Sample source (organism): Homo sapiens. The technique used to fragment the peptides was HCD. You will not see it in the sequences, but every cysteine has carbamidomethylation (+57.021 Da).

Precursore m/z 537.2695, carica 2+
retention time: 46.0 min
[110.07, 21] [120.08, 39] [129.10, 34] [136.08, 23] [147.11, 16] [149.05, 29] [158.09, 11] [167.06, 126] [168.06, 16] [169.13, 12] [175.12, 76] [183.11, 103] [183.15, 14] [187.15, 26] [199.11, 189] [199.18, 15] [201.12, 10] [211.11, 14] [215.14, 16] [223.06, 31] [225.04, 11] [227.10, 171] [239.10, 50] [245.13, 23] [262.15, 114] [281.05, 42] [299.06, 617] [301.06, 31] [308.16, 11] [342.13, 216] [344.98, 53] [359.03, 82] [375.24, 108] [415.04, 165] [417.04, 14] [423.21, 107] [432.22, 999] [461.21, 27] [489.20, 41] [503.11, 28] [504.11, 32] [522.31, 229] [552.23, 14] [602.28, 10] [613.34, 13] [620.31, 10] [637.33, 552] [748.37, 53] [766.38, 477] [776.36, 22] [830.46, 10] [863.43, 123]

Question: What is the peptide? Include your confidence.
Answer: [-17.0265]-QVPEDFISR
Certainty: very strong, 99%
Lower-ranked matches: none

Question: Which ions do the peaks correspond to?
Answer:
y1 175.12
y2 262.15
y3 375.24
y4 522.31
y5 637.33
y6 766.38
y7 863.43
y7 2+ 432.22
b2 211.11
b3 308.16
b5 552.23
y1-NH3 158.09
y2-NH3 245.13
y5-NH3 620.31
y6-H2O 748.37
y7-H2O 2+ 423.21
a2 183.11
int. PE-CO 199.11
int. IS 201.12
int. PE 227.10
int. PED 342.13
int. PEDF 489.20
int. PEDFI 602.28
imm. F 120.08

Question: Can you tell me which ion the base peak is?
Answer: For m/z 432.22, the assignment is y7 2+: the last 7 residues (PEDFISR), charge 2+.

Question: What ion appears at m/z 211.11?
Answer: At m/z 211.11 the ion is b2, which denotes the first 2 residues (QV), charge 1+.

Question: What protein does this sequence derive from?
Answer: GATOR1 complex protein NPRL2 (NPRL2, Q8WTW4), residues 26 to 34.